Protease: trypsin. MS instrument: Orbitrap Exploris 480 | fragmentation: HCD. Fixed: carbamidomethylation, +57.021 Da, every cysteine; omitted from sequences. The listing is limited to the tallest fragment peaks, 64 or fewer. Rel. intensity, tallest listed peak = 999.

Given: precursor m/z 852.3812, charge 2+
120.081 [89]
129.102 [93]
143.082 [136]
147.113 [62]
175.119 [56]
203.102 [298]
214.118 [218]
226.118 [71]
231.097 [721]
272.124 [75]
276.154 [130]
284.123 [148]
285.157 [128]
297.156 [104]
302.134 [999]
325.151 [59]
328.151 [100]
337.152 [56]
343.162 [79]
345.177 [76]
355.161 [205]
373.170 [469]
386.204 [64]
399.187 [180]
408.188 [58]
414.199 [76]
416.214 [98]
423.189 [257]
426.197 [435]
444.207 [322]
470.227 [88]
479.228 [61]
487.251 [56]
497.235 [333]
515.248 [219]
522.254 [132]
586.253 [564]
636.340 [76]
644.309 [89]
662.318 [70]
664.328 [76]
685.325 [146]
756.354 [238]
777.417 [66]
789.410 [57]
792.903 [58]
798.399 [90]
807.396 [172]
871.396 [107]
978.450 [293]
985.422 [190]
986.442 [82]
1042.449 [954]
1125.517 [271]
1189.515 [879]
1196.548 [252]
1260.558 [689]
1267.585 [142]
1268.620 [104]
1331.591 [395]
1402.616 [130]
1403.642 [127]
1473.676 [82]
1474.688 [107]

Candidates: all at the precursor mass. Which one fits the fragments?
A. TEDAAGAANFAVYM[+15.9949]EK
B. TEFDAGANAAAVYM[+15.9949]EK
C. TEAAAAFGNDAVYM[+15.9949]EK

Chosen: C (TEAAAAFGNDAVYM[+15.9949]EK).

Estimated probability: 0.99
Fragment annotation:
120.081: Imm-F
129.102: y1-H2O
143.082: int(AA)
147.113: y1
203.102: a2
214.118: int(AAA)
231.097: b2
272.124: int(EAA)
276.154: y2
284.123: b3-H2O
285.157: int(AAAA)
302.134: b3
343.162: int(EAAA)
345.177: a4
355.161: b4-H2O
373.170: b4
416.214: a5
423.189: y3
426.197: b5-H2O
444.207: b5
487.251: a6
497.235: b6-H2O
515.248: b6
522.254: y4-CH4SO
586.253: y4
644.309: b7-H2O
662.318: b7
685.325: y5
756.354: y6
978.450: y9-CH4SO
985.422: y8
1042.449: y9
1125.517: y10-CH4SO
1189.515: y10
1196.548: y11-CH4SO
1260.558: y11
1267.585: y12-CH4SO
1331.591: y12
1402.616: y13
1473.676: y14
1474.688: y14 13C